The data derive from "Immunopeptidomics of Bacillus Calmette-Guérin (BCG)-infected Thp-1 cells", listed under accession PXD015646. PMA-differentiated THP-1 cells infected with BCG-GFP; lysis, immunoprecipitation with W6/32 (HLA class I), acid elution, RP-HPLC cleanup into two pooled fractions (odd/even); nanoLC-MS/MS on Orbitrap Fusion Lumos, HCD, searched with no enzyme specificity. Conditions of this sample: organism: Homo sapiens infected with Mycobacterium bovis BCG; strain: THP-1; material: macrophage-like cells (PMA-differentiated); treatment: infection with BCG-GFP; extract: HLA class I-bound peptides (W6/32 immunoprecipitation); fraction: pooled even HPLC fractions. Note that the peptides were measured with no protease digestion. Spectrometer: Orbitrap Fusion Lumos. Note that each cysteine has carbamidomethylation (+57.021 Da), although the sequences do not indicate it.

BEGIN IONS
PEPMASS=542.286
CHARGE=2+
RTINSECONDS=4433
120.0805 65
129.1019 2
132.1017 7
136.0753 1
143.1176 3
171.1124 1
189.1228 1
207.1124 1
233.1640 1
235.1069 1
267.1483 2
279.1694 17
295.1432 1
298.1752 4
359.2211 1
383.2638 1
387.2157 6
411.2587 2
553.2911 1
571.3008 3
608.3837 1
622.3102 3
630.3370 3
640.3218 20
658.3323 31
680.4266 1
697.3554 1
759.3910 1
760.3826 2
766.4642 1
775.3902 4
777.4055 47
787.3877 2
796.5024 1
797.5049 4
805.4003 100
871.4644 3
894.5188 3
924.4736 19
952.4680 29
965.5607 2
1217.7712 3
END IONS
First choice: RVMPSSFFL (0.99)
PTMs: none
Theoretical neutral mass: 1082.5583 Da
Intensity explained: 89%
Bond coverage: 5 of 8
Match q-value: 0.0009
Protein: TIP41-like protein (TIPRL, O75663)
Measured neutral mass: 1082.557 Da
Explained peaks:
ion	m/z
b7	805.4003
immonium F	120.0805
a7	777.4055
b6	658.3323
b8	952.4680
b6-H2O	640.3218
a8	924.4736
y2	279.1694
y1	132.1017
b3	387.2157
a6	630.3370
b5	571.3008
b7-H2O	787.3877
int. FF-CO	267.1483
a3	359.2211
b5-H2O	553.2911
int. SF-CO	207.1124
y6	697.3554
int. FF	295.1432
int. SF	235.1069